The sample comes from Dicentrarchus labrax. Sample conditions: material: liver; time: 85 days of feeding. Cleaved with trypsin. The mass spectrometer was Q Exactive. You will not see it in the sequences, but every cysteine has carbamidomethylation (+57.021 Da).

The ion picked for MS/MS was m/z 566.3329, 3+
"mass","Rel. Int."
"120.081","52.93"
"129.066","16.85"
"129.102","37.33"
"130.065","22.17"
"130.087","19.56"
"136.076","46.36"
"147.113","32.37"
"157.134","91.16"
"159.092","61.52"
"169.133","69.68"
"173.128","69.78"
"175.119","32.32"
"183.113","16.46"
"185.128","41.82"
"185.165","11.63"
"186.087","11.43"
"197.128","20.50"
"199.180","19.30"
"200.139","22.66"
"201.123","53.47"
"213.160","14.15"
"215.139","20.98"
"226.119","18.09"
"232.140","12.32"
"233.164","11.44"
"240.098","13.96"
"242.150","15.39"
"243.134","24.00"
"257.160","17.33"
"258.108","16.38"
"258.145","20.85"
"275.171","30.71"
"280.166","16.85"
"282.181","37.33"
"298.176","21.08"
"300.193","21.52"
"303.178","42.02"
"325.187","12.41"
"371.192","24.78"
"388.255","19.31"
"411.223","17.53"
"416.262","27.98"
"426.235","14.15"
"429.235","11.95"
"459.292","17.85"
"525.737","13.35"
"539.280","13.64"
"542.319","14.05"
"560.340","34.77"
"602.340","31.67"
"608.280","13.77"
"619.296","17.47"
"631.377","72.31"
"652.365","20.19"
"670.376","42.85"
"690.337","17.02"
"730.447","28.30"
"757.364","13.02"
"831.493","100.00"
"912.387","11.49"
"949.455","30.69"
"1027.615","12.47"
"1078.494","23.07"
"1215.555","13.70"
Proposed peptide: LSVLEQPVTVATAIQK
Confidence: confident, 98%
Modifications: none | Molecular formula: C76H133N19O24 | Monoisotopic mass: 1695.9771 Da | Error: -0.1 ppm | Bond coverage: 12 of 15 | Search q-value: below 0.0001 | Protein match: NIF3-like protein 1 (nif3l1, A0A8C4DXX1) | Protein positions: 309-324 | Organism: Dicentrarchus labrax | Order not shown by the fragments: L1-S2, L4-E5, P7-V8
Fragment ions: 129.102 y1-H2O | 130.087 y1-NH3 | 147.113 y1 | 173.128 a2 | 183.113 b2-H2O | 201.123 b2 | 257.160 y2-H2O | 258.145 y2-NH3 | 275.171 y2 | 280.166 PVT-H2O internal | 282.181 b3-H2O | 298.176 PVT internal | 300.193 b3 | 325.187 QPV internal | 371.192 LEQ internal | 388.255 y3 | 426.235 QPVT internal | 429.235 SVLE internal | 459.292 y4 | 542.319 b5 | 560.340 y5 | 631.377 y6 | 652.365 b6-H2O | 670.376 b6 | 730.447 y7 | 831.493 y8 | 1027.615 y10
Likely also present: ALANLHESMEWLAGR, 3+, precursor 566.62. Ions: 175.119 y1 | 185.128 b2 | 232.140 y2 | 303.178 y3 | 416.262 y4 | 602.340 y5 | 949.455 y8 | 1078.494 y9 | 1215.555 y10